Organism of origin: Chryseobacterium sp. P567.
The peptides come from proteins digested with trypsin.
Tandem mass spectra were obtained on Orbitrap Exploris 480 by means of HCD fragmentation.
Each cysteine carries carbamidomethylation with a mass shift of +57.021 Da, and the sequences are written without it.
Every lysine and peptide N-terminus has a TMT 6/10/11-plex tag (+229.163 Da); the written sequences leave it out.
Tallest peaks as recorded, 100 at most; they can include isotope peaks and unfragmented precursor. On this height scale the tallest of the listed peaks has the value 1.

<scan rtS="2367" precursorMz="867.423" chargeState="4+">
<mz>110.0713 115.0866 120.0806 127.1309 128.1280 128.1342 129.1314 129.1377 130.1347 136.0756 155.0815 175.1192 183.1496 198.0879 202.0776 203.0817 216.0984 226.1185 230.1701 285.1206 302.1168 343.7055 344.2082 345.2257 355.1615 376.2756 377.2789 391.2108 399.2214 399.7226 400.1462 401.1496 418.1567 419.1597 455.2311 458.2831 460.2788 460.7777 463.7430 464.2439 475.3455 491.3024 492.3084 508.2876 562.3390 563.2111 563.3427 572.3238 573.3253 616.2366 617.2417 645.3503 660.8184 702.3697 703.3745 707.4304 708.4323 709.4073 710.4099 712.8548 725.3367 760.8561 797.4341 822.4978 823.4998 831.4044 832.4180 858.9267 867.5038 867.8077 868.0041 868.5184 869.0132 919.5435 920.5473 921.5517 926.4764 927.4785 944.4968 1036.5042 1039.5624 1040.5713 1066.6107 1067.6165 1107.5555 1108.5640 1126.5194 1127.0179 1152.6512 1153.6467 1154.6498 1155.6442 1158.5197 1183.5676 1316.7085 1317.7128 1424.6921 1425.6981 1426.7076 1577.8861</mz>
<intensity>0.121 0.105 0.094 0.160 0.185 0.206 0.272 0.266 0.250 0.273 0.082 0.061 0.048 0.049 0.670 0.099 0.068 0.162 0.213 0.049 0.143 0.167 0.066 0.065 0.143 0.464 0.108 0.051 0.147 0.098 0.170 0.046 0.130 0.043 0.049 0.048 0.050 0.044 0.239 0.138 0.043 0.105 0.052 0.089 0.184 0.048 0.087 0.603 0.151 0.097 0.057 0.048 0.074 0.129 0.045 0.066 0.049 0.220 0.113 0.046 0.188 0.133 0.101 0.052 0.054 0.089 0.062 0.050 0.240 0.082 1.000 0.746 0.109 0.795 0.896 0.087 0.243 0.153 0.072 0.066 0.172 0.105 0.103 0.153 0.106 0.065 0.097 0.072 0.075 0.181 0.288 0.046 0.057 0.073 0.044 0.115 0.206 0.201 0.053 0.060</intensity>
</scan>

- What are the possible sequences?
  DLNPQELLPGM(+15.99)VCSNEPGYYLEGHYGIR
ID confidence: 0.98

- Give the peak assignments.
  110.0713,imm(H)
127.1309,reporter
128.1280,reporter
128.1342,reporter
129.1314,reporter
129.1377,reporter
130.1347,reporter
136.0756,imm(Y)
175.1192,y1
230.1701,cleaved tag
302.1168,PGM(+15.99) internal
345.2257,y3
355.1615,PQE internal
458.2831,b2
463.7430,y8-18(2+)
464.2439,y8-18(2+) M+1
508.2876,y4
572.3238,b3
573.3253,b3 M+1
645.3503,y5
702.3697,y6
703.3745,y6 M+1
712.8548,y12(2+)
797.4341,b5
831.4044,y7
926.4764,b6
927.4785,b6 M+1
944.4968,y8
1039.5624,b7
1040.5713,b7 M+1
1107.5555,y9
1108.5640,y9 M+1
1152.6512,b8
1424.6921,y12
1425.6981,y12 M+1
1426.7076,y12 M+2

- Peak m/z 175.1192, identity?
  m/z 175.1192 represents y1, namely the last residue (R), charge 1+.

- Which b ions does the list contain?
  b2, b3, b5, b6, b7 and b8.

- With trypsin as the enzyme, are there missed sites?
  None present.

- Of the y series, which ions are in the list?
  y1, y3, y4, y5, y6, y7, y8, y9 and y12.